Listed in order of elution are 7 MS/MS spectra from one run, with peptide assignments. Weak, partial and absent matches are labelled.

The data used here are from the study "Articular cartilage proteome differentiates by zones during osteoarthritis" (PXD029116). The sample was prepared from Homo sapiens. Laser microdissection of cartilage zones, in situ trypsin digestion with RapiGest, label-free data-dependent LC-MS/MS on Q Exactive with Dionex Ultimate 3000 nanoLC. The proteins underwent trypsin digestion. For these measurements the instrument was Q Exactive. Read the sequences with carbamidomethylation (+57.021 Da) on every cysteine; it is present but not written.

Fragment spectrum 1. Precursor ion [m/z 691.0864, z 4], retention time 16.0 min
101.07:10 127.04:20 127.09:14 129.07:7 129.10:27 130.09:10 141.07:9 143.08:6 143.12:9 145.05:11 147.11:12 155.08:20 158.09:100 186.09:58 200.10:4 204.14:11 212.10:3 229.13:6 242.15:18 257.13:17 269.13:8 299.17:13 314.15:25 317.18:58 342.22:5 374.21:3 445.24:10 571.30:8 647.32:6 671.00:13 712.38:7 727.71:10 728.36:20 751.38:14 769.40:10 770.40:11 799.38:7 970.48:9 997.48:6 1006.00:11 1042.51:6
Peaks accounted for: y1 = 147.11; y2 = 204.14; y3 = 317.18; b2 = 186.09; b3 = 314.15; y1-H2O = 129.10; y1-NH3 = 130.09; y3-H2O = 299.17; a2 = 158.09; internal-GP-CO = 127.09; internal-AG = 129.07; internal-GP = 155.08; internal-QQ-CO = 229.13; internal-QQ = 257.13; immonium Q = 101.07
Hits:
- GQQGSAGSM[Oxidation]GPRGPP[Oxidation]GDVGLP[Oxidation]GEHGIP[Oxidation]GK, less likely
- GQQGSAGSMGP[Oxidation]RGPP[Oxidation]GDVGLP[Oxidation]GEHGIP[Oxidation]GK, less likely
- GQQGSAGSMGPRGP[Oxidation]P[Oxidation]GDVGLP[Oxidation]GEHGIP[Oxidation]GK, less likely
Localization is not certain.

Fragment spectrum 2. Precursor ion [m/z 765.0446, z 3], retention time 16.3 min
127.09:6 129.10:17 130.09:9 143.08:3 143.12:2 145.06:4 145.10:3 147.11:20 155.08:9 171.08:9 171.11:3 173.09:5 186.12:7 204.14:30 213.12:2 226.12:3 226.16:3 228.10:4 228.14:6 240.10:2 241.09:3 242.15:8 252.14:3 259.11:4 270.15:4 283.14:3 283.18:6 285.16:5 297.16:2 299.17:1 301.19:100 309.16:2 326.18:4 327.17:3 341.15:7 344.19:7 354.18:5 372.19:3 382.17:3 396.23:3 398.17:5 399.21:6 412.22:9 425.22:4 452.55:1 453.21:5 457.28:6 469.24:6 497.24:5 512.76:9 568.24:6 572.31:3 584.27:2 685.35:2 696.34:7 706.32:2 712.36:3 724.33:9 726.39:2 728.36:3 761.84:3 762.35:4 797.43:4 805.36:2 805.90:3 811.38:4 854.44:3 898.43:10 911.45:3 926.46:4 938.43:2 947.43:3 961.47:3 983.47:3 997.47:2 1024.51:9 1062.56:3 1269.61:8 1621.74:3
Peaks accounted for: y1 = 147.11; y2 = 204.14; y3 = 301.19; y5 = 457.28; y6 = 572.31; y9 = 797.43; y9^2 = 399.21; y10 = 854.44; y11 = 911.45; y12 = 1024.51; y12^2 = 512.76; y21^2 = 961.47; b3 = 228.14; b4 = 285.16; b5 = 372.19; b14 = 1269.61; b22^2 = 947.43; y1-H2O = 129.10; y1-NH3 = 130.09; y2-H2O = 186.12; y3-H2O = 283.18; b5-H2O = 354.18; b11-NH3 = 938.43; a5 = 344.19; internal-GP-CO = 127.09; internal-P[Oxidation]G-CO = 143.08; internal-GL-CO = 143.12; internal-GS = 145.06; internal-GP = 155.08; internal-P[Oxidation]G = 171.08; internal-GL = 171.11; internal-PGA = 226.12; internal-P[Oxidation]GG = 228.10; internal-P[Oxidation]K = 242.15; internal-GPGA = 283.14; internal-GP[Oxidation]K = 299.17; internal-PGAD = 341.15; internal-P[Oxidation]GGPG = 382.17; internal-PGADG = 398.17; internal-P[Oxidation]GP[Oxidation]K = 412.22; internal-P[Oxidation]GGPGA = 453.21; internal-P[Oxidation]GP[Oxidation]KG = 469.24; internal-PGADGV = 497.24; internal-P[Oxidation]GP[Oxidation]KGD = 584.27
Hits:
- GGLGSP[Oxidation]GP[Oxidation]KGDKGEP[Oxidation]GGPGADGVPGK, about even

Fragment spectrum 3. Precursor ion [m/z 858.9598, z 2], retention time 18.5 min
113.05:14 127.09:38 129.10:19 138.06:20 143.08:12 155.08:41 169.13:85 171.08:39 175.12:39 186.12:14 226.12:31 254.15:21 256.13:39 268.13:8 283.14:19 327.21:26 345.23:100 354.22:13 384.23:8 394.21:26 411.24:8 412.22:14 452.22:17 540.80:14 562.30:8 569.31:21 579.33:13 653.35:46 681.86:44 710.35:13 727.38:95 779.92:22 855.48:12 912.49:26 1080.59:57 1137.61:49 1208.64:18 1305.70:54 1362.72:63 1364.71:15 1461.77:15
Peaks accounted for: y1 = 175.12; y3 = 345.23; y7 = 727.38; y8 = 855.48; y9 = 912.49; y11 = 1080.59; y11^2 = 540.80; y12 = 1137.61; y12^2 = 569.31; y13 = 1208.64; y14 = 1305.70; y14^2 = 653.35; y15 = 1362.72; y15^2 = 681.86; y17^2 = 779.92; b3 = 256.13; b5 = 412.22; y7-NH3 = 710.35; b5-H2O = 394.21; b7-H2O = 562.30; a5 = 384.23; internal-GP-CO = 127.09; internal-P[Oxidation]G-CO = 143.08; internal-GP = 155.08; internal-P[Oxidation]G = 171.08; internal-GK = 186.12; internal-GPA = 226.12; internal-GPV = 254.15; internal-P[Oxidation]GP = 268.13; internal-GPAG = 283.14; internal-PAGK = 354.22
Hits:
- TGPVGPAGPAGKP[Oxidation]GPDGLR, more likely than not

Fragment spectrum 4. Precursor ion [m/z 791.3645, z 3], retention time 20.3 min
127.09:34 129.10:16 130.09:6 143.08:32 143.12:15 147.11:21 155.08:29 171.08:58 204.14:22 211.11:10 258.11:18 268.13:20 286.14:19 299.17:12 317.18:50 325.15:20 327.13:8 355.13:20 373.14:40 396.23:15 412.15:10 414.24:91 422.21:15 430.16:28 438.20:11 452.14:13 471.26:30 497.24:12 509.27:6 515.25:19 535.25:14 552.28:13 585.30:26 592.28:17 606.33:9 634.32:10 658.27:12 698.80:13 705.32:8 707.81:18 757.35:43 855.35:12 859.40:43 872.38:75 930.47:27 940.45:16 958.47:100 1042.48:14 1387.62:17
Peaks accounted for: y1 = 147.11; y2 = 204.14; y3 = 317.18; y4 = 414.24; y5 = 471.26; y6 = 585.30; y8 = 757.35; y9 = 872.38; y11 = 1042.48; y15^2 = 707.81; b2 = 155.08; b3 = 268.13; b4 = 325.15; b5 = 422.21; b6 = 535.25; b7 = 592.28; b10 = 859.40; b11 = 958.47; b16 = 1387.62; y1-H2O = 129.10; y1-NH3 = 130.09; y3-H2O = 299.17; y4-H2O = 396.23; y9-NH3 = 855.35; y15-H2O^2 = 698.80; b11-H2O = 940.45; a2 = 127.09; a11 = 930.47; internal-P[Oxidation]G-CO = 143.08; internal-P[Oxidation]G = 171.08; internal-PP[Oxidation] = 211.11; internal-P[Oxidation]GS = 258.11; internal-DGI = 286.14; internal-P[Oxidation]GSD = 373.14; internal-P[Oxidation]GSDG = 430.16; internal-P[Oxidation]GPP[Oxidation]G = 438.20
Hits:
- GPP[Oxidation]GPP[Oxidation]GPP[Oxidation]GVP[Oxidation]GSDGIDGDNGPP[Oxidation]GK, about even
- GPP[Oxidation]GPP[Oxidation]GP[Oxidation]PGVP[Oxidation]GSDGIDGDNGPP[Oxidation]GK, less likely
- GPP[Oxidation]GP[Oxidation]PGPP[Oxidation]GVP[Oxidation]GSDGIDGDNGPP[Oxidation]GK, less likely
Localization is not certain.

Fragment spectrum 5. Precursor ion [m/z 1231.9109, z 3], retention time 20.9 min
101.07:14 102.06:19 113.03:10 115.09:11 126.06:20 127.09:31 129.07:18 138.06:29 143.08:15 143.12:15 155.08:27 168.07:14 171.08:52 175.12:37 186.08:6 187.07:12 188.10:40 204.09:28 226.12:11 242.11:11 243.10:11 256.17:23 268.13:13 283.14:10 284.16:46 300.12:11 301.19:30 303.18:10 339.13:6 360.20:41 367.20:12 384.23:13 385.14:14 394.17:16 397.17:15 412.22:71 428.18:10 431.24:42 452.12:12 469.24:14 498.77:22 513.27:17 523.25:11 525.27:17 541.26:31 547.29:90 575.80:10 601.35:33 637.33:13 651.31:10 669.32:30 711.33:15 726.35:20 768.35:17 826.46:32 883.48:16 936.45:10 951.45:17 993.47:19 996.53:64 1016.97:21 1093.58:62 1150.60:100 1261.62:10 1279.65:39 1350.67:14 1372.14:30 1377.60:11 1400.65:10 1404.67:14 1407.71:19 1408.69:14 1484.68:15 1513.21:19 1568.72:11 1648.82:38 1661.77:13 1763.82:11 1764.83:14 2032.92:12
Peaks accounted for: y1 = 175.12; y2 = 303.18; y3 = 360.20; y4 = 431.24; y6 = 601.35; y8 = 826.46; y9 = 883.48; y10 = 996.53; y10^2 = 498.77; y11 = 1093.58; y11^2 = 547.29; y12 = 1150.60; y12^2 = 575.80; y13 = 1279.65; y14 = 1350.67; y15 = 1407.71; y18 = 1648.82; y22^2 = 1016.97; y29^2 = 1372.14; y30^2 = 1400.65; y32^2 = 1484.68; y33^2 = 1513.21; b2 = 129.07; b5 = 428.18; b6 = 541.26; b7 = 669.32; b8 = 726.35; b11 = 951.45; b18 = 1661.77; y13-H2O = 1261.62; y34-NH3^2 = 1568.72; b6-H2O = 523.25; b7-H2O = 651.31; a2 = 101.07; a6 = 513.27; internal-GP-CO = 127.09; internal-P[Oxidation]G-CO = 143.08; internal-GP = 155.08; internal-P[Oxidation]G = 171.08; internal-GE = 187.07; internal-PQ = 226.12; internal-GPS = 242.11; internal-EP[Oxidation] = 243.10; internal-GPP[Oxidation] = 268.13; internal-QGP = 283.14; internal-P[Oxidation]GL = 284.16; internal-GEP[Oxidation] = 300.12; internal-PGDD = 385.14; internal-PP[Oxidation]GE = 397.17; internal-P[Oxidation]GLQ = 412.22; internal-P[Oxidation]GLQG = 469.24; internal-PP[Oxidation]GEK = 525.27; immonium E = 102.06
Hits:
- AGEP[Oxidation]GLQGPAGPP[Oxidation]GEKGEPGDDGPSGAEGPP[Oxidation]GPQGLAGQR, more likely than not

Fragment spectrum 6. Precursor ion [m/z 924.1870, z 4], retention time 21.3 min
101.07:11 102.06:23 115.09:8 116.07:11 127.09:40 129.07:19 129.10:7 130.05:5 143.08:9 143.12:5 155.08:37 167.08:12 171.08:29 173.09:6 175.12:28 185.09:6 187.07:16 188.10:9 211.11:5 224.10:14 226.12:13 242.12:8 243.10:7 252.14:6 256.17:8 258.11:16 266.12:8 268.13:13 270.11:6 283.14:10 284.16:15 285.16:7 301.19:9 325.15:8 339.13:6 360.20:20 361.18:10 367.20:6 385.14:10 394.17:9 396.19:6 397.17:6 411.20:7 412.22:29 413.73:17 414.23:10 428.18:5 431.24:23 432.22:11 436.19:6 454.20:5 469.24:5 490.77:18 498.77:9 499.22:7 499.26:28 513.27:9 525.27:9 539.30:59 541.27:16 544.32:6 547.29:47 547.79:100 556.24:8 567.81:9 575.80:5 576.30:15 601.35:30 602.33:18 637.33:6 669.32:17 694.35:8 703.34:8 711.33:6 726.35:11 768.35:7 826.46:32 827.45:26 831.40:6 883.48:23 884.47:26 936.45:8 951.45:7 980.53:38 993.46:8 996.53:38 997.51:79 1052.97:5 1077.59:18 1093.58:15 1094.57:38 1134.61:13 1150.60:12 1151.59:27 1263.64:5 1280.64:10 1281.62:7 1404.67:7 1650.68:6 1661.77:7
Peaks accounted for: y1 = 175.12; y3 = 360.20; y4 = 431.24; y5 = 544.32; y6 = 601.35; y8 = 826.46; y8^2 = 413.73; y9 = 883.48; y10 = 980.53; y10^2 = 490.77; y11 = 1077.59; y11^2 = 539.30; y12 = 1134.61; y12^2 = 567.81; b2 = 129.07; b3 = 258.11; b5 = 428.18; b6 = 541.27; b7 = 669.32; b8 = 726.35; b11 = 951.45; b18^2 = 831.40; a2 = 101.07; a6 = 513.27; internal-GPS-H2O = 224.10; internal-GPA = 226.12; internal-GPS = 242.12; internal-GPP = 252.14; internal-GPP[Oxidation] = 268.13; internal-DGP = 270.11; internal-QGP = 283.14; internal-P[Oxidation]GL = 284.16; internal-GPP[Oxidation]G = 325.15; internal-DDGP = 385.14; internal-PP[Oxidation]GE = 397.17; internal-P[Oxidation]GLQ = 412.22; internal-P[Oxidation]GLQG = 469.24; internal-PSGAEG = 499.22; internal-PP[Oxidation]GEK = 525.27; immonium E = 102.06
Hits:
- AGEP[Oxidation]GLQGPAGPP[Oxidation]GEKGEP[Oxidation]GDDGPSGAEGPPGPQGLAGQR, less likely
- AGEP[Oxidation]GLQGPAGPP[Oxidation]GEKGEPGDDGPSGAEGPP[Oxidation]GPQGLAGQR, less likely
Localization is not certain.

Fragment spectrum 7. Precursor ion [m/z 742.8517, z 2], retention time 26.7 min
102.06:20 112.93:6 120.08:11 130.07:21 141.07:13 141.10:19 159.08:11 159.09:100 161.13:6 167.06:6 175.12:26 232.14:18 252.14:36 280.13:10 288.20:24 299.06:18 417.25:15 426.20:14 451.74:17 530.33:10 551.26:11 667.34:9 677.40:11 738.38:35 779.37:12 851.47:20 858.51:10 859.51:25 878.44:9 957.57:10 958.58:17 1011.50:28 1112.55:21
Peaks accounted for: y1 = 175.12; y2 = 288.20; y3 = 417.25; y5 = 667.34; y6 = 738.38; y7 = 851.47; y8 = 1011.50; y9 = 1112.55; a2 = 159.08; immonium E = 102.06; immonium W = 159.09
Hits:
- GEWTCIAYSQ[Deamidated]LR, almost certain